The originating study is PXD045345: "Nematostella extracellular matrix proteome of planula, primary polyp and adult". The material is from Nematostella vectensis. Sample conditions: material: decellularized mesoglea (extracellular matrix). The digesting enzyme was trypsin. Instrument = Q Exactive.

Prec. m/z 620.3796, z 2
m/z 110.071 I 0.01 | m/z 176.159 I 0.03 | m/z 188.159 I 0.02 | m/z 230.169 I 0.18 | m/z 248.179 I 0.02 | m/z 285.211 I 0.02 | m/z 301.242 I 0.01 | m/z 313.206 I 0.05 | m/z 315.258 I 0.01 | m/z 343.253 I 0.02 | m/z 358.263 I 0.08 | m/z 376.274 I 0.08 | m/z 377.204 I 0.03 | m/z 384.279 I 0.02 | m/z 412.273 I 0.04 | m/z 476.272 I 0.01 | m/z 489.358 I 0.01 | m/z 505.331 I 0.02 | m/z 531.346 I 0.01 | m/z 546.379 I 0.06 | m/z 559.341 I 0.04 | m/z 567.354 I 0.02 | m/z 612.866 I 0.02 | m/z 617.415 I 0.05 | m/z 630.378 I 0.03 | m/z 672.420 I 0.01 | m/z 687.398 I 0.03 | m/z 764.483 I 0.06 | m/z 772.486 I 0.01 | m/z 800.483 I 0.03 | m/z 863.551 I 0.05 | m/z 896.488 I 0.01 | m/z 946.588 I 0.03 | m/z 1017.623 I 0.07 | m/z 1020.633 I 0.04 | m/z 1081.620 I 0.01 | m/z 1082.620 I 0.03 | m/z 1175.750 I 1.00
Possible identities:
1) (tmt)-M(ox)VFAGIK(tmt), probability 99%
Mods: a TMT 6/10/11-plex tag on the N-terminus, oxidation on M1 and a TMT 6/10/11-plex tag on K7; Molecular formula: C52[13C]8H100N10[15N]2O13S; Calculated monoisotopic mass: 1238.7463 Da; Error: -1.3 ppm; Cleavages seen: 6 of 6; Neutral mass: 1238.745 Da
Interpreted peaks:
| m/z | ion |
|---|---|
| 230.169 | tag ion |
| 358.263 | y1-H2O |
| 376.274 | y1 |
| 377.204 | b1 |
| 412.273 | b2-CH4SO |
| 476.272 | b2 |
| 489.358 | y2 |
| 546.379 | y3 |
| 559.341 | b3-CH4SO |
| 617.415 | y4 |
| 630.378 | b4-CH4SO |
| 687.398 | b5-CH4SO |
| 764.483 | y5 |
| 800.483 | b6-CH4SO |
| 863.551 | y6 |